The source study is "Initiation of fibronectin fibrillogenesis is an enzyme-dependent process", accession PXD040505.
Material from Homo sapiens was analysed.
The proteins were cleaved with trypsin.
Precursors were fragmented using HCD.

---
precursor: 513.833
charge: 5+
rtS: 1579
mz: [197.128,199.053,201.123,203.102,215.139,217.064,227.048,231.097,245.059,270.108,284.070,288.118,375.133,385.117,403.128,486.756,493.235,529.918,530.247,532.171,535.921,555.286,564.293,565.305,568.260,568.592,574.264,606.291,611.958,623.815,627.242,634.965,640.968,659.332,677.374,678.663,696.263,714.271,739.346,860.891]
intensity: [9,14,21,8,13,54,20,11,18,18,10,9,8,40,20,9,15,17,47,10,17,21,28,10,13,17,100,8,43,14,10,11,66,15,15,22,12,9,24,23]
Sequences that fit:
  C(+39.99)TGTELSLDQC(+57.02)AHHGTHITC(+57.02)KR, probability 0.75
Fragment assignments:
197.128: internal IT-H2O
201.123: internal LS
203.102: internal TE-CO
215.139: internal IT
217.064: a2
227.048: b2-H2O
231.097: internal TE
245.059: b2
270.108: internal GTE-H2O
284.070: b3-H2O
288.118: internal GTE
375.133: a4
385.117: b4-H2O
403.128: b4
486.756: y8++
493.235: y12+++
532.171: b5
535.921: y13+++
555.286: y9++
564.293: y4
574.264: y14+++
611.958: y15+++
623.815: y10++
627.242: b6-H2O
640.968: y16+++
659.332: y11++
677.374: y5
678.663: y17+++
714.271: b7-H2O
739.346: y12++
860.891: y14++